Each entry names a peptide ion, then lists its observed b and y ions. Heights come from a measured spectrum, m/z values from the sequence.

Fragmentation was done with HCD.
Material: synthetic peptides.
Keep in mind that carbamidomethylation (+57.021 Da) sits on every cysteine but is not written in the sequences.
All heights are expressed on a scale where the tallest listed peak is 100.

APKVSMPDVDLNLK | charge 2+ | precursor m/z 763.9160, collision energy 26
147.113 -> 27 y1 | 169.097 -> 14 b2 | 260.197 -> 9 y2 | 297.192 -> 26 b3 | 374.240 -> 7 y3
396.261 -> 65 b4 | 483.293 -> 14 b5 | 487.324 -> 14 y4 | 614.333 -> 64 b6 | 679.871 -> 66 y12²⁺
728.397 -> 32 y13²⁺ | 913.499 -> 100 y8 | 1040.508 -> 9 b10 | 1044.539 -> 30 y9 | 1131.571 -> 98 y10
1230.640 -> 42 y11 | 1358.735 -> 10 y12

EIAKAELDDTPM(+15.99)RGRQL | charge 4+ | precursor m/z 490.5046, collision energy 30
132.102 -> 3 y1 | 243.134 -> 3 b2 | 291.829 -> 3 y7³⁺ | 314.171 -> 1 b3 | 315.196 -> 1 y5²⁺
325.512 -> 1 y8³⁺ | 388.713 -> 1 y6²⁺ | 416.262 -> 1 y3 | 437.240 -> 47 y7²⁺ | 439.891 -> 1 y11³⁺
442.266 -> 3 b4 | 473.283 -> 2 y4 | 487.764 -> 64 y8²⁺ | 545.277 -> 70 y9²⁺ | 549.282 -> 16 y14³⁺
567.286 -> 7 b15³⁺ | 572.961 -> 28 y15³⁺ | 602.791 -> 100 y10²⁺ | 610.656 -> 3 y16³⁺ | 642.346 -> 3 b6
659.333 -> 28 y11²⁺ | 723.854 -> 10 y12²⁺ | 755.430 -> 1 b7 | 759.372 -> 30 y13²⁺

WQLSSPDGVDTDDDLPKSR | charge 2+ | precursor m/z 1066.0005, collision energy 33
175.119 -> 9 y1 | 262.151 -> 9 y2 | 315.145 -> 100 b2 | 390.246 -> 4 y3 | 428.229 -> 31 b3
487.299 -> 51 y4 | 515.261 -> 7 b4 | 600.383 -> 60 y5 | 602.293 -> 4 b5 | 659.318 -> 4 y12²⁺
715.410 -> 23 y6 | 765.358 -> 22 y14²⁺ | 808.874 -> 9 y15²⁺ | 814.373 -> 4 b7 | 830.437 -> 21 y7
852.390 -> 5 y16²⁺ | 908.932 -> 10 y17²⁺ | 945.464 -> 7 y8 | 970.463 -> 1 b9 | 972.961 -> 2 y18²⁺
1046.511 -> 27 y9 | 1161.538 -> 27 y10 | 1260.607 -> 5 y11 | 1317.628 -> 27 y12 | 1432.655 -> 3 y13
1529.708 -> 35 y14 | 1616.740 -> 8 y15 | 1703.772 -> 9 y16 | 1816.856 -> 4 y17

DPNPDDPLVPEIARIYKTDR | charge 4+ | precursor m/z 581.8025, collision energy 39
175.119 -> 33 y1 | 213.087 -> 6 b2 | 290.146 -> 1 y2 | 327.130 -> 5 b3 | 391.194 -> 2 y3
422.238 -> 1 y10³⁺ | 424.183 -> 4 b4 | 454.589 -> 15 y11³⁺ | 476.272 -> 1 y7²⁺ | 511.791 -> 5 y8²⁺
519.289 -> 2 y4 | 525.307 -> 1 y13³⁺ | 539.210 -> 9 b5 | 568.333 -> 25 y9²⁺ | 632.854 -> 22 y10²⁺
654.237 -> 20 b6 | 681.380 -> 100 y11²⁺ | 730.915 -> 9 y12²⁺ | 751.289 -> 8 b7 | 787.457 -> 2 y13²⁺
795.436 -> 2 y6 | 835.983 -> 5 y14²⁺ | 864.373 -> 9 b8 | 893.497 -> 1 y15²⁺ | 951.010 -> 1 y16²⁺
963.442 -> 1 b9

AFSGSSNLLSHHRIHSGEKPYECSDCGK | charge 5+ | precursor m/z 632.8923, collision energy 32
147.113 -> 38 y1 | 204.134 -> 36 y2 | 219.113 -> 96 b2 | 306.145 -> 15 b3 | 364.165 -> 100 y3
558.210 -> 60 y9²⁺ | 566.224 -> 28 y5 | 622.258 -> 15 y10²⁺ | 641.621 -> 19 y16³⁺ | 687.307 -> 64 y17³⁺
726.255 -> 40 y6 | 732.994 -> 26 y18³⁺ | 762.004 -> 69 y19³⁺ | 764.357 -> 19 b8 | 799.699 -> 73 y20³⁺
837.394 -> 35 y21³⁺ | 855.297 -> 34 y7 | 875.408 -> 29 y22³⁺ | 904.419 -> 39 y23³⁺ | 933.429 -> 26 y24³⁺
1018.360 -> 19 y8 | 1115.413 -> 42 y9

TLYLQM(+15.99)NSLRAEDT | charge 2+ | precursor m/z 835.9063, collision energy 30
120.066 -> 5 y1 | 215.139 -> 100 b2 | 235.092 -> 14 y2 | 364.135 -> 2 y3 | 378.202 -> 86 b3
435.172 -> 3 y4 | 491.286 -> 12 b4 | 526.737 -> 1 y9²⁺ | 590.767 -> 11 y10²⁺ | 591.273 -> 32 y5
618.824 -> 4 b10²⁺ | 619.345 -> 5 b5 | 647.309 -> 5 y11²⁺ | 654.342 -> 2 b11²⁺ | 704.357 -> 12 y6
718.864 -> 1 b12²⁺ | 728.840 -> 7 y12²⁺ | 766.380 -> 2 b6 | 776.377 -> 2 b13²⁺ | 785.383 -> 1 y13²⁺
791.389 -> 17 y7 | 905.432 -> 28 y8 | 967.455 -> 1 b8 | 1052.468 -> 39 y9 | 1180.526 -> 38 y10
1236.641 -> 5 b10 | 1293.610 -> 28 y11 | 1307.678 -> 2 b11 | 1436.720 -> 1 b12 | 1456.674 -> 17 y12

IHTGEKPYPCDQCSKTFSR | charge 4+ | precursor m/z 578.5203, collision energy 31
175.119 -> 3 y1 | 251.150 -> 65 b2 | 255.637 -> 1 y4²⁺ | 262.151 -> 2 y2 | 319.685 -> 1 y5²⁺
352.198 -> 8 b3 | 363.201 -> 2 y6²⁺ | 382.208 -> 3 b7²⁺ | 409.219 -> 6 y3 | 443.216 -> 3 y7²⁺
462.536 -> 21 y11³⁺ | 463.740 -> 10 b8²⁺ | 507.245 -> 11 y8²⁺ | 510.267 -> 21 y4 | 512.267 -> 1 b9²⁺
516.891 -> 1 y12³⁺ | 538.262 -> 5 b5 | 549.241 -> 7 y13³⁺ | 564.759 -> 3 y9²⁺ | 591.940 -> 8 y14³⁺
592.282 -> 8 b10²⁺ | 638.362 -> 5 y5 | 644.774 -> 10 y10²⁺ | 649.795 -> 3 b11²⁺ | 653.961 -> 13 y16³⁺
666.357 -> 5 b6 | 687.644 -> 97 y17³⁺ | 693.300 -> 100 y11²⁺ | 713.825 -> 1 b12²⁺ | 725.394 -> 7 y6
733.330 -> 5 y18³⁺ | 774.832 -> 10 y12²⁺ | 793.840 -> 1 b13²⁺ | 823.359 -> 25 y13²⁺ | 885.425 -> 4 y7
887.406 -> 2 y14²⁺ | 926.473 -> 2 b8 | 1013.483 -> 2 y8 | 1128.510 -> 2 y9 | 1288.541 -> 1 y10
1385.594 -> 1 y11

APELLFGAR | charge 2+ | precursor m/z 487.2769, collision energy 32
169.097 -> 33 b2 | 175.119 -> 11 y1 | 246.156 -> 2 y2 | 282.169 -> 1 y5²⁺ | 298.140 -> 34 b3
303.178 -> 25 y3 | 411.224 -> 11 b4 | 450.246 -> 82 y4 | 451.758 -> 87 y8²⁺ | 524.308 -> 3 b5
563.330 -> 93 y5 | 671.376 -> 1 b6 | 676.414 -> 100 y6 | 728.398 -> 1 b7 | 805.457 -> 100 y7
902.509 -> 12 y8

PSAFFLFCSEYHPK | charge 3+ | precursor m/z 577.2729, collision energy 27
147.113 -> 6 y1 | 185.092 -> 11 b2 | 191.116 -> 4 y3²⁺ | 244.166 -> 49 y2 | 256.129 -> 11 b3
337.169 -> 2 y5²⁺ | 380.685 -> 9 y6²⁺ | 381.224 -> 11 y3 | 403.198 -> 23 b4 | 460.700 -> 41 y7²⁺
534.234 -> 37 y8²⁺ | 544.288 -> 23 y4 | 550.266 -> 70 b5 | 590.776 -> 6 y9²⁺ | 663.350 -> 100 b6
673.330 -> 24 y5 | 737.845 -> 7 y11²⁺ | 743.827 -> 5 b12²⁺ | 760.362 -> 93 y6 | 773.363 -> 14 y12²⁺
810.419 -> 23 b7 | 816.879 -> 17 y13²⁺ | 920.393 -> 90 y7 | 1057.481 -> 2 b9 | 1067.462 -> 35 y8
1180.546 -> 4 y9 | 1186.524 -> 3 b10 | 1349.587 -> 2 b11